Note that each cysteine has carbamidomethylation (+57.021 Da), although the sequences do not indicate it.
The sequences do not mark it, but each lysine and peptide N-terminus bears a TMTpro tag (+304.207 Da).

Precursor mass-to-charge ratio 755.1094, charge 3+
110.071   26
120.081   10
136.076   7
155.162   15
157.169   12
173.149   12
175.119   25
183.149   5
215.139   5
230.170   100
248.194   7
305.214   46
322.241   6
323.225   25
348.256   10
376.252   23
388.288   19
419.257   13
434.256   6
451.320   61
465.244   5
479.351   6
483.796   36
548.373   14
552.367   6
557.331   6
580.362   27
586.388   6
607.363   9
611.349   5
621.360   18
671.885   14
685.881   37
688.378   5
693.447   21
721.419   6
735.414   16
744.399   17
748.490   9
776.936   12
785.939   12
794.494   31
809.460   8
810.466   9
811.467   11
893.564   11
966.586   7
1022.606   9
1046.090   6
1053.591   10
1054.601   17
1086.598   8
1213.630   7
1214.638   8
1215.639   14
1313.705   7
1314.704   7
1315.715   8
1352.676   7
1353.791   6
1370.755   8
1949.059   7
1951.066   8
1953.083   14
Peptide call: NKDFQEVTLEK
How sure: 99%
Alternatives: -
Modified residues: only the fixed ones | Elemental formula: C83[13C]21H170N18[15N]6O30 | Monoisotopic mass: 2262.3041 Da | Precursor mass error: +1.0 ppm | Explained intensity: 40% | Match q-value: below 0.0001 | Measured neutral mass: 2262.306 Da
Marked peaks:
110.071   26 "?"
120.081   10 "imm(F)"
136.076   7 "?"
155.162   15 "?"
157.169   12 "?"
173.149   12 "?"
175.119   25 "?"
183.149   5 "?"
215.139   5 "?"
230.170   100 "?"
248.194   7 "?"
305.214   46 "cleaved tag"
322.241   6 "?"
323.225   25 "?"
348.256   10 "?"
376.252   23 "?"
388.288   19 "?"
419.257   13 "b1"
434.256   6 "?"
451.320   61 "y1"
465.244   5 "?"
479.351   6 "?"
483.796   36 "b3^2"
548.373   14 "?"
552.367   6 "?"
557.331   6 "b4^2"
580.362   27 "y2"
586.388   6 "?"
607.363   9 "?"
611.349   5 "?"
621.360   18 "b5^2"
671.885   14 "?"
685.881   37 "b6^2"
688.378   5 "?"
693.447   21 "y3"
721.419   6 "?"
735.414   16 "b7^2"
744.399   17 "?"
748.490   9 "?"
776.936   12 "b8-18^2"
785.939   12 "b8^2"
794.494   31 "y4"
809.460   8 "?"
810.466   9 "?"
811.467   11 "?"
893.564   11 "y5"
966.586   7 "b3"
1022.606   9 "y6"
1046.090   6 "?"
1053.591   10 "?"
1054.601   17 "?"
1086.598   8 "?"
1213.630   7 "?"
1214.638   8 "?"
1215.639   14 "?"
1313.705   7 "?"
1314.704   7 "?"
1315.715   8 "?"
1352.676   7 "?"
1353.791   6 "?"
1370.755   8 "b6"
1949.059   7 "?"
1951.066   8 "?"
1953.083   14 "?"

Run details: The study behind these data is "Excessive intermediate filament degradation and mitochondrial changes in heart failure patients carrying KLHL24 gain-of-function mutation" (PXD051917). The sample derives from Homo sapiens. The proteins were cleaved with trypsin. Spectra from Orbitrap Exploris 480, fragmentation method HCD.